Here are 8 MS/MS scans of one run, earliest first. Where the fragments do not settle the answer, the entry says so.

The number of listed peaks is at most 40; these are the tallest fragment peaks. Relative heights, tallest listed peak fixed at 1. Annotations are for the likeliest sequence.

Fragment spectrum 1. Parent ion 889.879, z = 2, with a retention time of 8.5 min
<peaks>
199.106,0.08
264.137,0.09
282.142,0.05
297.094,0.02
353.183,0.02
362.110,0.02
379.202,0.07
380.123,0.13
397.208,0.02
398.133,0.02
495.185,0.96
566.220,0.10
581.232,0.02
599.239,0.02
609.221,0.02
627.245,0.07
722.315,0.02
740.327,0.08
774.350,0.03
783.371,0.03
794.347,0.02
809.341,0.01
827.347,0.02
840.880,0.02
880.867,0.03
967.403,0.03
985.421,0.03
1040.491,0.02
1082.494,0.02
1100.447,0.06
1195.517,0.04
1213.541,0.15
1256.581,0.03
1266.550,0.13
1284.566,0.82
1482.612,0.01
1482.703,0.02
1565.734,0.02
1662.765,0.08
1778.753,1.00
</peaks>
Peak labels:
- parent, 1778.753
- y4, 495.185
- b13, 1284.566
- b12, 1213.541
- b13-H2O, 1266.550
- y3-H2O, 380.123
- y5, 566.220
- y2-H3PO4, 199.106
- b7, 740.327
- b6, 627.245
- b11, 1100.447
- b12-H2O, 1195.517
- b10, 985.421
- parent-H2O++, 880.867
- b10-H2O, 967.403
- a13, 1256.581
- b16-H3PO4++, 783.371
- y3, 398.133
- b7-H2O, 722.315
- b16-H3PO4, 1565.734
- b8, 827.347
- parent-H3PO4++, 840.880
- b6-H2O, 609.221
- y4-H3PO4, 397.208
- a6, 599.239
- y7, 794.347
- b8-H2O, 809.341
Putative peptide: EDASSHISGTDLAPTT(ph)P
Confidence: 0.95
Elemental formula: C70H112N19O33P
Monoisotopic mass: 1777.7408 Da
Matched intensity: 90%
Precursor neutral mass: 1777.743 Da
Residues the ladder does not order: E1-H6, G9-T10, T15-P17

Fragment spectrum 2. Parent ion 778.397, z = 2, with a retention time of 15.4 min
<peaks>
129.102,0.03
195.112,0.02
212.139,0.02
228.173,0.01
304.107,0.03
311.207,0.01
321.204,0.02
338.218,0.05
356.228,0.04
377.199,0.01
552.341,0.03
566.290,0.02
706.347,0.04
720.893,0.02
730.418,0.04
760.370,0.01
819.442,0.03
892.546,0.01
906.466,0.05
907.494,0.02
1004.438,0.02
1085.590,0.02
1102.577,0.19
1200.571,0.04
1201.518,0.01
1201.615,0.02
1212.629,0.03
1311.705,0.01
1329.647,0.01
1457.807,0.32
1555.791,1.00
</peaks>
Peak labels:
- y11-H3PO4, 1102.577
- y9-H3PO4, 906.466
- b3-H2O, 338.218
- b3, 356.228
- y11, 1200.571
- y7-H3PO4, 706.347
- y1-H2O, 129.102
- y8-H3PO4, 819.442
- b5, 552.341
- y9, 1004.438
- y5, 566.290
- b2, 228.173
- b13-H3PO4, 1311.705
Putative peptide: KVQPVSLAS(ph)FNSAK
Confidence: 0.85
Lower-ranked matches: KVQPVSLASFNS(ph)AK (prob. 0.05); KVQPVS(ph)LASFNSAK (prob. 0.05)
Same sequence; the site is what is uncertain.
Elemental formula: C66H111N18O23P
Monoisotopic mass: 1554.7807 Da
Matched intensity: 25%
Precursor neutral mass: 1554.779 Da
Residues the ladder does not order: K1-V2, P4-V5, S6-S9, F10-K14

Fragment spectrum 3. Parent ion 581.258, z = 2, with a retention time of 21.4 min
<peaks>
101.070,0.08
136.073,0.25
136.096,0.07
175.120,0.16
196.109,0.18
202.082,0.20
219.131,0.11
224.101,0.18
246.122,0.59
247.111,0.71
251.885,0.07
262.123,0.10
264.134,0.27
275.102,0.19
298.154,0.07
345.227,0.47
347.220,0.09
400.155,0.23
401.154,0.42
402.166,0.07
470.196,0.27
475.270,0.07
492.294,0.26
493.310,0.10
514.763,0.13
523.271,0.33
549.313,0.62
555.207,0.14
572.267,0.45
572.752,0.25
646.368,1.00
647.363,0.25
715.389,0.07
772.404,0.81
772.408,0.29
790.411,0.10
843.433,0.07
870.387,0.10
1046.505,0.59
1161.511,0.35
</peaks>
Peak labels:
- y6, 646.368
- y5, 549.313
- y3, 345.227
- parent, 1161.511
- y8-H3PO4, 772.408
- a2, 264.134
- y4, 492.294
- parent-NH3++, 572.752
- Y immonium, 136.073
- b2-NH3, 275.102
- y1, 175.120
- y8, 870.387
- a1, 101.070
- y4-NH3, 475.270
- y7-H3PO4, 715.389
Putative peptide: QYGS(ph)PGFGLR
Confidence: 0.99
Elemental formula: C49H73N14O17P
Monoisotopic mass: 1160.5016 Da
Matched intensity: 41%
Precursor neutral mass: 1160.501 Da
Residues the ladder does not order: Q1-Y2, G3-S4, G8-L9

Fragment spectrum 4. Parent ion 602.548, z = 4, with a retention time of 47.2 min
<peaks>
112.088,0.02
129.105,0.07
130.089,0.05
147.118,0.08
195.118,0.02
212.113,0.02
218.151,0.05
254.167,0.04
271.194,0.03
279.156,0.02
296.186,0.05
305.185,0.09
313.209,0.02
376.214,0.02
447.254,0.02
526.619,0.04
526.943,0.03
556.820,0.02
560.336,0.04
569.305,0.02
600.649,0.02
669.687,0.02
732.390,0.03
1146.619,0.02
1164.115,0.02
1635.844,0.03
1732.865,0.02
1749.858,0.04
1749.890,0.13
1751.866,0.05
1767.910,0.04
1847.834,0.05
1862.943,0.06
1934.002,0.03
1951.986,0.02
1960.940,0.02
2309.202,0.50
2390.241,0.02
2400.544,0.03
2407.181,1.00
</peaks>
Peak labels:
- parent, 2407.181
- y3, 305.185
- b18-H3PO4, 1862.943
- b17, 1847.834
- b2-NH3, 296.186
- y2, 218.151
- y6, 560.336
- b17-H3PO4, 1749.858
- b19-H3PO4, 1934.002
- y8, 732.390
- y4, 376.214
- b2, 313.209
- R-NH3 immonium, 112.088
- y5, 447.254
- b18, 1960.940
Putative peptide: RRPPPQQHRPS(ph)GGGSGDLAASAK
Confidence: 0.45
Lower-ranked matches: RRPPPQQHRPSGGGS(ph)GDLAASAK (prob. 0.45)
Same sequence; the site is what is uncertain.
Precursor neutral mass: 2406.163 Da

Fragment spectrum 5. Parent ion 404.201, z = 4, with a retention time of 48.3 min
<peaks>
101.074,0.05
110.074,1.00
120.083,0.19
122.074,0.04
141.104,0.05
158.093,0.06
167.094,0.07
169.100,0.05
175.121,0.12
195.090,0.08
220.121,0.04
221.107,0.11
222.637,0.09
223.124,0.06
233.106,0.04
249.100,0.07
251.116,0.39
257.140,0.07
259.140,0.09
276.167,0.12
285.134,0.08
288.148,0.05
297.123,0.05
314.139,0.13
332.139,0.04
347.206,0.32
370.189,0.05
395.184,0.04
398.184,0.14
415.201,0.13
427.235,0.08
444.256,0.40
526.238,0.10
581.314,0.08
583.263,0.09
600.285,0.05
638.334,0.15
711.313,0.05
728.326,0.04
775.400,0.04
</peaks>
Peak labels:
- H immonium, 110.074
- y4, 444.256
- b2, 251.116
- y3, 347.206
- F immonium, 120.083
- y6, 638.334
- b3, 398.184
- y1, 175.121
- y2, 276.167
- b4, 526.238
- y7+++, 259.140
- b5, 583.263
- HF internal, 285.134
- y4-NH3, 427.235
- HG internal, 195.090
- y5, 581.314
- HG-CO internal, 167.094
- HF-CO internal, 257.140
- y1-NH3, 158.093
- y11-NH3++, 600.285
- b6, 711.313
- a3, 370.189
- b2-H2O, 233.106
- y7, 775.400
Putative peptide: (ac)-AHFQGQQHGHPATR
Confidence: 0.90
Elemental formula: C69H100N26O20
Monoisotopic mass: 1612.7607 Da
Matched intensity: 79%
Precursor neutral mass: 1612.775 Da
Residues the ladder does not order: A1-H2

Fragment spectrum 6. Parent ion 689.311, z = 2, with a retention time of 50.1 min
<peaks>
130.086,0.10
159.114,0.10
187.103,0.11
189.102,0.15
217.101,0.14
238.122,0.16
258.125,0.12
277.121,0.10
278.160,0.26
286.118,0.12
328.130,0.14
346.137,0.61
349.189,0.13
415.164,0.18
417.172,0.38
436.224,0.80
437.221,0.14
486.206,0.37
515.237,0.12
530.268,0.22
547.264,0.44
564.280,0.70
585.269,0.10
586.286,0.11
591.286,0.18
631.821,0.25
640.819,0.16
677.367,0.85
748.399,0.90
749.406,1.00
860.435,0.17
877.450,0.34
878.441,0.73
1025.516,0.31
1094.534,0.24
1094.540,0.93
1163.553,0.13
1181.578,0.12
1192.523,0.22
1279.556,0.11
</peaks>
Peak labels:
- y7, 748.399
- y6, 677.367
- y4, 436.224
- y5, 564.280
- y5-NH3, 547.264
- y8, 877.450
- y8-NH3, 860.435
- y3, 349.189
- y1-NH3, 130.086
- a2, 159.114
Putative peptide: VSS(ph)FEALQSAMK
Confidence: 0.65
Lower-ranked matches: VS(ph)SFEALQSAMK (prob. 0.35)
Same sequence; the site is what is uncertain.
Precursor neutral mass: 1376.607 Da

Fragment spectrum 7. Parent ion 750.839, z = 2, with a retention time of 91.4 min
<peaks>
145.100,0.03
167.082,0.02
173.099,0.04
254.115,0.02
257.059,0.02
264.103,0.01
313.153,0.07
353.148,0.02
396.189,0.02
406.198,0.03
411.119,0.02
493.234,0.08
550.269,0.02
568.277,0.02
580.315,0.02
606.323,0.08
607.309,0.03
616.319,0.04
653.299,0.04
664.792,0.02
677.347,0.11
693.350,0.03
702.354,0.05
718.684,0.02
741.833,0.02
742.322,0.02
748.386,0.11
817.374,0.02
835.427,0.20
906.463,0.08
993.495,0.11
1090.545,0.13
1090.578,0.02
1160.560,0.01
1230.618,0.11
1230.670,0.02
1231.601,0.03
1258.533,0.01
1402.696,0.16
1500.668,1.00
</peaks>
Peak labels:
- parent, 1500.668
- y9, 835.427
- y12, 1090.545
- y11, 993.495
- y8, 748.386
- y7, 677.347
- y14-H3PO4, 1230.618
- y5, 493.234
- y6, 606.323
- y10, 906.463
- b4-H3PO4, 313.153
- y4, 406.198
- y14++, 664.792
- b7-H3PO4, 568.277
- parent-H2O++, 741.833
- b4, 411.119
- parent-NH3++, 742.322
Putative peptide: TAAS(ph)PSASAALSSSGR
Confidence: 0.98
Elemental formula: C56H98N19O27P
Monoisotopic mass: 1499.6617 Da
Matched intensity: 76%
Precursor neutral mass: 1499.663 Da
Residues the ladder does not order: T1-A2, A3-S4, S13-R16

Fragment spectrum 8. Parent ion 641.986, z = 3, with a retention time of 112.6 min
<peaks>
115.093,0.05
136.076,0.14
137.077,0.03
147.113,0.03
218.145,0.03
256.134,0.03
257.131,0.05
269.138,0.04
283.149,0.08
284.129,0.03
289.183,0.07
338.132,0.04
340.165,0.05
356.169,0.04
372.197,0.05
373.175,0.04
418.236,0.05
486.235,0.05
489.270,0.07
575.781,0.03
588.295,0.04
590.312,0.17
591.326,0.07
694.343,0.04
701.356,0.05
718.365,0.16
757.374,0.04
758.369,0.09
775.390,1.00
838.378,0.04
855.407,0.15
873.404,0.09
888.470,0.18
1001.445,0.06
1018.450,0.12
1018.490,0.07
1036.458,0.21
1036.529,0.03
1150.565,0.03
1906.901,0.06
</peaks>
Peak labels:
- y8, 775.390
- b11, 1036.458
- y9, 888.470
- y6, 590.312
- y7, 718.365
- b10-H2O, 855.407
- Y immonium, 136.076
- b11-H2O, 1018.450
- y8-NH3, 758.369
- b10, 873.404
- y3, 289.183
- y5, 489.270
- y7-NH3, 701.356
- y4, 418.236
- y8-H2O, 757.374
- y1, 147.113
- Y immonium isotope, 137.077
- y2, 218.145
Putative peptide: AAGTAQQTGSYIGQTAEAAK
Confidence: 0.90
Elemental formula: C80H130N24O31
Monoisotopic mass: 1922.9334 Da
Matched intensity: 72%
Precursor neutral mass: 1922.936 Da
Residues the ladder does not order: A1-S10

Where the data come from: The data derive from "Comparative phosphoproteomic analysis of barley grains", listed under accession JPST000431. Sample conditions: organism: Hordeum vulgare; material: seed embryo; extract: phosphopeptide enrichment (HAMMOC). The digesting enzyme was trypsin. Measurements were performed with TripleTOF 5600 as the instrument.